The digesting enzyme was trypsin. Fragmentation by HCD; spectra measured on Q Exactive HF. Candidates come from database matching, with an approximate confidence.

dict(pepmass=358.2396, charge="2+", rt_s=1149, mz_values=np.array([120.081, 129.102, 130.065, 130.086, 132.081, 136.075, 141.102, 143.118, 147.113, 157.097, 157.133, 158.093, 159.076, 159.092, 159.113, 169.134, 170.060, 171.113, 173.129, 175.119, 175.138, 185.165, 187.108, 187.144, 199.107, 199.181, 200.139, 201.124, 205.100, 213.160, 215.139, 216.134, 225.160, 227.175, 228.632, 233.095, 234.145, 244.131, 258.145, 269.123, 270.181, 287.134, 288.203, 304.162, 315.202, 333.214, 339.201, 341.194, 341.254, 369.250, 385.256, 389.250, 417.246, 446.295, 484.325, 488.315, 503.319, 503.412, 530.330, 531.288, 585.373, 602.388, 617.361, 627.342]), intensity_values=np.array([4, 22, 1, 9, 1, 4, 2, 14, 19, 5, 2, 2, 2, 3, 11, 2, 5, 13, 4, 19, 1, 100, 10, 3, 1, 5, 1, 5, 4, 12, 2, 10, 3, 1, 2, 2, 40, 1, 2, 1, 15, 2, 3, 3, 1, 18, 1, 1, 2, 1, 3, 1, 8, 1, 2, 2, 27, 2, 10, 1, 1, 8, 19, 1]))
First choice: LVGIVSK
Conf.: 99%
PTMs: none | Elemental formula: C33H62N8O9 | Mass error: +0.9 ppm | Share of listed intensity explained: 70% | Cleavages seen: 6 of 6 | Residues the ladder does not order: none
Labelled peaks: 185.165: a2 | 234.145: y2 | 503.319: y5 | 129.102: y1-H2O | 147.113: y1 | 333.214: y3 | 270.181: b3 | 143.118: int. GI-CO | 171.113: int. GI | 213.160: b2 | 159.113: int. VS-CO | 187.108: int. VS | 216.134: y2-H2O | 130.086: y1-NH3 | 602.388: y6 | 157.097: int. VG | 215.139: y4-NH3²⁺ | 446.295: y4 | 315.202: y3-H2O | 369.250: int. VGIV